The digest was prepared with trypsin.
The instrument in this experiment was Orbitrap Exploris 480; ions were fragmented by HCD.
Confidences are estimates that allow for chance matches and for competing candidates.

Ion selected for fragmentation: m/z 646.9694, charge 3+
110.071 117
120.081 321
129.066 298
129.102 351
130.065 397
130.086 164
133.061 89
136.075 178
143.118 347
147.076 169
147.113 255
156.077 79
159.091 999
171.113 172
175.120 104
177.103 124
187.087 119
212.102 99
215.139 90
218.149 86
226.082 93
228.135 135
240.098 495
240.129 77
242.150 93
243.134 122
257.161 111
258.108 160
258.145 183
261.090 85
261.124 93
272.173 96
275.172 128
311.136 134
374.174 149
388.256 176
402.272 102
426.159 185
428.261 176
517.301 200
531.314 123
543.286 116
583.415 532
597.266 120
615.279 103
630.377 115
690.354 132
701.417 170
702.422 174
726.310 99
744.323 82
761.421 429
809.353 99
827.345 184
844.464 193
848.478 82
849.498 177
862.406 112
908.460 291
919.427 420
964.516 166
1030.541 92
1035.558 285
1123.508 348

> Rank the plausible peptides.
ENDKQETWM[+15.9949]LMELQK
Probability: 98%

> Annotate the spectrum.
y1-H2O at 129.102, y1-NH3 at 130.086, y1 at 147.113, immonium W at 159.091, b2-H2O at 226.082, y2-H2O at 257.161, y2-NH3 at 258.145, y2 at 275.172, internal LME at 374.174, y3 at 388.256, y4 at 517.301, b5-H2O at 597.266, b5 at 615.279, b6-H2O at 726.310, b6 at 744.323, y6 at 761.421, b7-H2O at 827.345, y7-CH4SO at 844.464, y7 at 908.460, y8-CH4SO at 1030.541
Probably co-isolated: AVGFGGDFDGVPR [z=2] - b2 at 171.113, y1 at 175.120, b3 at 228.135, y2 at 272.173, y4 at 428.261, y5 at 543.286, y6 at 690.354, y8 at 862.406, y9 at 919.427